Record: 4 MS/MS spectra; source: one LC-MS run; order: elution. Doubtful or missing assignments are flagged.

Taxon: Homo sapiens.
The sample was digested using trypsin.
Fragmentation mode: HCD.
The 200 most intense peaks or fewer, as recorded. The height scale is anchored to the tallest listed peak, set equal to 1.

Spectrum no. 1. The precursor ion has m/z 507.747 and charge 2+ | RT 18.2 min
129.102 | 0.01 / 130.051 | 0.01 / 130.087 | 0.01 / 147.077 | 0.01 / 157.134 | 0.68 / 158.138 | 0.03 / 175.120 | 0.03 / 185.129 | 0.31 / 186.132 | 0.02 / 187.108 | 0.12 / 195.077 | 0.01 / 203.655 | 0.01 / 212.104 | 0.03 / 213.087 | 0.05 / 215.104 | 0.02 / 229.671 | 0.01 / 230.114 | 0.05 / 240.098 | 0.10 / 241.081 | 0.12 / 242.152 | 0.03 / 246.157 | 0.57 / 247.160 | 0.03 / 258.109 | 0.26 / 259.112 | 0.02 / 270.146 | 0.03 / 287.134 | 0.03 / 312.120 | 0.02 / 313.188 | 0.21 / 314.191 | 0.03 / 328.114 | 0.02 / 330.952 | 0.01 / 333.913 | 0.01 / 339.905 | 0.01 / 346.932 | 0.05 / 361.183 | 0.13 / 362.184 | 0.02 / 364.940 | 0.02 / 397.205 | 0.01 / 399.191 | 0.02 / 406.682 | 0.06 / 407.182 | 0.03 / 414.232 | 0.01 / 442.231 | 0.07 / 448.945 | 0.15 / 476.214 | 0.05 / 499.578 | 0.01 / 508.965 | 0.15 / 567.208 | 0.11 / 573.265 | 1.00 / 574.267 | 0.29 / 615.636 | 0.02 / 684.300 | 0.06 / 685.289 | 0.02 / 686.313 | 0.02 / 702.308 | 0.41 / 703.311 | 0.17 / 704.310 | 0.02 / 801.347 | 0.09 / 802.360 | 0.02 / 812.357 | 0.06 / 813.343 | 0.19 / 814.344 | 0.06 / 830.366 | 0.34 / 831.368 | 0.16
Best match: AIQEPDDAR (confidence 0.99)
Monoisotopic mass: 1013.4778 Da; Share of listed intensity explained: 83%; Bonds covered: 7 of 8; Observed mass: 1013.479 Da; Order not shown by the fragments: A1-I2
Assigned peaks: 157.134: a2 | 158.138: a2 13C | 175.120: y1 | 185.129: b2 | 186.132: b2 13C | 213.087: int. PD | 230.114: int. QE-CO | 240.098: int. QE-H2O | 242.152: int. IQ | 246.157: y2 | 247.160: y2 13C | 258.109: int. QE | 259.112: int. QE 13C | 287.134: y5(2+) | 313.188: b3 | 314.191: b3 13C | 328.114: int. PDD | 361.183: y3 | 362.184: y3 13C | 406.682: y7-H2O(2+) | 407.182: y7-H2O(2+) 13C | 442.231: b4 | 476.214: y4 | 573.265: y5 | 574.267: y5 13C | 684.300: y6-H2O | 702.308: y6 | 703.311: y6 13C | 704.310: y6 13C2 | 812.357: y7-H2O | 813.343: y7-NH3 | 814.344: y7-NH3 13C | 830.366: y7 | 831.368: y7 13C

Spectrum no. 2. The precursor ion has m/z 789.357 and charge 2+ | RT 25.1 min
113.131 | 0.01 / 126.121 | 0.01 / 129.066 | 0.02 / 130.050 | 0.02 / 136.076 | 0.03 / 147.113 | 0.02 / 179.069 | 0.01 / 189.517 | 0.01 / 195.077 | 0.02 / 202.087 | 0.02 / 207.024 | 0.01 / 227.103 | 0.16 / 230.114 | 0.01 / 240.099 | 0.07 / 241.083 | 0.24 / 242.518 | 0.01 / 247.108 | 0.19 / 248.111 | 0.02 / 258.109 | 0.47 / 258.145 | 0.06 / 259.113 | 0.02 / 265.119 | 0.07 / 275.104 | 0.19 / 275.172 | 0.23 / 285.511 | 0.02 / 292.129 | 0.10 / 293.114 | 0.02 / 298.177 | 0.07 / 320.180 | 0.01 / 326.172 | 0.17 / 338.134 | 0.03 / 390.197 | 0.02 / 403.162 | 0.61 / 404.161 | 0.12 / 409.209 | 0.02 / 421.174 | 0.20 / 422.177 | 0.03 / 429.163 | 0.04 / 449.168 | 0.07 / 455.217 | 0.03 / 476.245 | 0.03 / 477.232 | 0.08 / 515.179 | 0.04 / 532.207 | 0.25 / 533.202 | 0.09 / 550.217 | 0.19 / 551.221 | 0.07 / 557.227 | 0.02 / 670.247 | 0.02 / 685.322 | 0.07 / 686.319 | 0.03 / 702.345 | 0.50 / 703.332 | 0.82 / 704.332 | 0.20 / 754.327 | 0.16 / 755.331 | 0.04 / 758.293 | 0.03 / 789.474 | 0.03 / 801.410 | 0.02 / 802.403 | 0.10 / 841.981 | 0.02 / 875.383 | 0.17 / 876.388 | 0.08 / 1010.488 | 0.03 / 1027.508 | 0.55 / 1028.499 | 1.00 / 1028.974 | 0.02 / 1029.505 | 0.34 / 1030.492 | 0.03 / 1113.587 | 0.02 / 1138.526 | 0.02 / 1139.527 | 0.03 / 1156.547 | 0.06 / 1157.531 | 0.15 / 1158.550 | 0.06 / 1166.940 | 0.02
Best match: EYQEPEVPESN(deam)QK (confidence 0.95)
Monoisotopic mass: 1576.6893 Da; Share of listed intensity explained: 70%; Bonds covered: 9 of 12; Observed mass: 1576.699 Da; Order not shown by the fragments: E1-Y2, P5-E6, P8-E9
Assigned peaks: 136.076: Y immonium | 147.113: y1 | 227.103: int. EP | 230.114: int. QE-CO | 240.099: int. QE-H2O | 258.109: int. QE | 258.145: y2-NH3 | 259.113: int. QE 13C | 265.119: a2 | 275.104: b2-H2O | 275.172: y2 | 292.129: int. YQ | 293.114: b2 | 326.172: int. PEV | 390.197: y3 | 403.162: b3-H2O | 421.174: b3 | 422.177: b3 13C | 429.163: int. PESN(deam) | 455.217: int. EPEV | 477.232: y4 | 532.207: b4-H2O | 550.217: b4 | 551.221: b4 13C | 685.322: y6-H2O | 686.319: y6-H2O 13C | 703.332: y6 | 704.332: y6 13C | 758.293: b6-H2O | 802.403: y7 | 875.383: b7 | 876.388: b7 13C | 1010.488: y9-H2O | 1028.499: y9 | 1029.505: y9 13C | 1139.527: y10-H2O | 1157.531: y10

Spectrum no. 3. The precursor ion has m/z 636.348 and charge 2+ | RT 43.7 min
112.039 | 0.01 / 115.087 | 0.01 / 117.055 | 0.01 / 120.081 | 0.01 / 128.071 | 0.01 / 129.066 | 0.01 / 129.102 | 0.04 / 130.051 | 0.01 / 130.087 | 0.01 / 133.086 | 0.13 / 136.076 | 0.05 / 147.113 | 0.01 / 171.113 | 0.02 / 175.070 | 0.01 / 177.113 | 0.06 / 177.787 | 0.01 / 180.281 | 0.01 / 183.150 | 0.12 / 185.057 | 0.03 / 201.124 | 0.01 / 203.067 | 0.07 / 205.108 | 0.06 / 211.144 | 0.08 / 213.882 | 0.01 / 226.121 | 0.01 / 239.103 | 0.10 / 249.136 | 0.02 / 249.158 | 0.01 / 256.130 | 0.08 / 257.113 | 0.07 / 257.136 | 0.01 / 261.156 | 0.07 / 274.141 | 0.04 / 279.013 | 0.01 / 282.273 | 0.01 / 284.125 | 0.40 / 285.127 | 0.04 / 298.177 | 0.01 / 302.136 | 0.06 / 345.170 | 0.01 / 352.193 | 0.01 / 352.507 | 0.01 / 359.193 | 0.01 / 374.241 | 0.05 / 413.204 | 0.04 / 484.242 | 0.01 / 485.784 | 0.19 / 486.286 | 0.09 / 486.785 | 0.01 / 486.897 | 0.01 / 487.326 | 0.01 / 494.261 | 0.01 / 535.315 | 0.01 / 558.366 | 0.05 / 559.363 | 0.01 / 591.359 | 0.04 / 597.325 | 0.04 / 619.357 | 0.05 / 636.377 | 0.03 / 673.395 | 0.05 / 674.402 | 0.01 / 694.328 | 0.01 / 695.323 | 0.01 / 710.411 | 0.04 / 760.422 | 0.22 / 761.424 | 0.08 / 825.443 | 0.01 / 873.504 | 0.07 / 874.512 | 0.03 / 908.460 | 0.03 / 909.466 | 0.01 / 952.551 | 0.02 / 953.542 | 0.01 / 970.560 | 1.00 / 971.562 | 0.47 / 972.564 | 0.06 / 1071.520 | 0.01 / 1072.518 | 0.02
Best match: N(deam)SVPLSDALLNK (confidence 0.99)
Monoisotopic mass: 1270.6769 Da; Share of listed intensity explained: 78%; Bonds covered: 10 of 11; Observed mass: 1270.681 Da; Order not shown by the fragments: N1-S2
Assigned peaks: 129.102: y1-H2O | 130.087: y1-NH3 | 147.113: y1 | 175.070: a2 | 183.150: int. PL-CO | 185.057: b2-H2O | 201.124: int. LS | 203.067: b2 | 211.144: int. PL | 261.156: y2 | 274.141: a3 | 284.125: b3-H2O | 285.127: b3-H2O 13C | 298.177: int. PLS | 302.136: b3 | 374.241: y3 | 413.204: int. PLSD | 484.242: int. PLSDA | 485.784: y9(2+) | 486.286: y9(2+) 13C | 486.785: y9(2+) 13C2 | 487.326: y4 | 494.261: b5-H2O | 535.315: y10(2+) | 558.366: y5 | 597.325: int. PLSDAL | 673.395: y6 | 674.402: y6 13C | 760.422: y7 | 761.424: y7 13C | 873.504: y8 | 874.512: y8 13C | 952.551: y9-H2O | 953.542: y9-NH3 | 970.560: y9 | 971.562: y9 13C | 972.564: y9 13C2

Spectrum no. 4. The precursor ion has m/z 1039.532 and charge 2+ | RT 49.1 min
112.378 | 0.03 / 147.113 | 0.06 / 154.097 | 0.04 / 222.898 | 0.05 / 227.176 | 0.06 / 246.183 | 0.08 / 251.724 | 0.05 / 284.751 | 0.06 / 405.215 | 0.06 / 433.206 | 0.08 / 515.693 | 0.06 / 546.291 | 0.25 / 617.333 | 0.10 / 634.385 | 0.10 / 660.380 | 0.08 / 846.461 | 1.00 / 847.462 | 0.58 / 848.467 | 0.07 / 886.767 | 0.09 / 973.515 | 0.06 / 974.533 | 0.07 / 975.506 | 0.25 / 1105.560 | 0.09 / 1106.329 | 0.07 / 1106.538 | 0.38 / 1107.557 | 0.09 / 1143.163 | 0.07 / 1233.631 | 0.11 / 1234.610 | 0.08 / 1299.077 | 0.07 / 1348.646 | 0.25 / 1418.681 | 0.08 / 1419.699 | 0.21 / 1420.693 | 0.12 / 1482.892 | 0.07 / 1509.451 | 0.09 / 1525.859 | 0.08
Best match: LIDFGIANQMQ(deam)PDTTSVVK (confidence 0.65) or LIDFGIANQ(deam)MQPDTTSVVK (confidence 0.20) or LIDFGIAN(deam)QMQPDTTSVVK (confidence 0.15)
Localization is not certain.
Observed mass: 2077.049 Da
Assigned peaks under the best match: 147.113: y1 | 227.176: b2 | 246.183: y2 | 546.291: b5 | 634.385: y6 | 846.461: y8 | 847.462: y8 13C | 848.467: y8 13C2 | 975.506: y9 | 1106.538: y10 | 1234.610: y11 | 1348.646: y12 | 1419.699: y13 | 1420.693: y13 13C